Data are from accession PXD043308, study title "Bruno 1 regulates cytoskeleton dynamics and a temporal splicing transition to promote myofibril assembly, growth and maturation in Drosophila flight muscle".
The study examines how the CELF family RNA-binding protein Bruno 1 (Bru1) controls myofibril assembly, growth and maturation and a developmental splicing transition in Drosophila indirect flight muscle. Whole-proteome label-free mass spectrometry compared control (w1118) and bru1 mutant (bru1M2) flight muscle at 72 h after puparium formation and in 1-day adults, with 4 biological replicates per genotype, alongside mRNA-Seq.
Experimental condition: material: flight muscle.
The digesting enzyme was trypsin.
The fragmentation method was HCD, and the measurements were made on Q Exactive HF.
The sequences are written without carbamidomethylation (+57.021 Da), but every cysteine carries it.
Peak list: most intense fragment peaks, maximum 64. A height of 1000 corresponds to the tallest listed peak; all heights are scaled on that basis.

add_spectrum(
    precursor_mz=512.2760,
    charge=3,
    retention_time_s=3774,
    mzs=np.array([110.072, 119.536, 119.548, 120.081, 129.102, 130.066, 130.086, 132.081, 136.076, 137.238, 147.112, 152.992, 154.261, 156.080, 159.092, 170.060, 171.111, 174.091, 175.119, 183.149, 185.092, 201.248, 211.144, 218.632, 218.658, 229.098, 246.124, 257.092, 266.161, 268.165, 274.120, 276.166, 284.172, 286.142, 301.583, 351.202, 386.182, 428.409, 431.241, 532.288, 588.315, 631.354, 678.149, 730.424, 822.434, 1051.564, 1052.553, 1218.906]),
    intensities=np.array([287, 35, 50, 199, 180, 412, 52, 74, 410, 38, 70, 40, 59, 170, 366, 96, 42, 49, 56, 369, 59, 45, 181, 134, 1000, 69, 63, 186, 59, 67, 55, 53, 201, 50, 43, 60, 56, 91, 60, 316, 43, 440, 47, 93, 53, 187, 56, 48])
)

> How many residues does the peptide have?
13 residues.

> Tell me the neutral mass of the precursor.
M = (m/z − 1.00728) × 3 = 1533.806 Da.

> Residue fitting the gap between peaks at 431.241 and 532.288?
Subtraction gives 101.047, which matches the residue mass of threonine (T) (101.048).

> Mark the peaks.
* 147.112 = y1 +K
* 284.172 = y2 +H
* 431.241 = y3 +F
* 532.288 = y4 +T
* 631.354 = y5 +V
* 730.424 = y6 +V
* 1051.564 = y9 +GTY
* 274.120 = b2 +WS
* 129.102 = y1-H2O
* 130.086 = y1-NH3
* 266.161 = y2-H2O
* 246.124 = a2
* 171.111 = internal LG
* 183.149 = internal PL-CO
* 185.092 = internal SP
* 211.144 = internal PL
* 268.165 = internal PLG
* 386.182 = internal TFH
* 110.072 = imm H
* 120.081 = imm F
* 136.076 = imm Y
* 159.092 = imm W

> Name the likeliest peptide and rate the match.
WSPLGTYVVTFHK
Probability: 0.99

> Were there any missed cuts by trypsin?
It has none.

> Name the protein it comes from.
Eukaryotic translation initiation factor 3 subunit B (eIF3b, Q0E940), residues 218 to 230.

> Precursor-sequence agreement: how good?
The calculated value is m/z 512.2733, and the resulting error is +5.3 ppm.

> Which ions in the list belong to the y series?
y1, y2, y3, y4, y5, y6 and y9.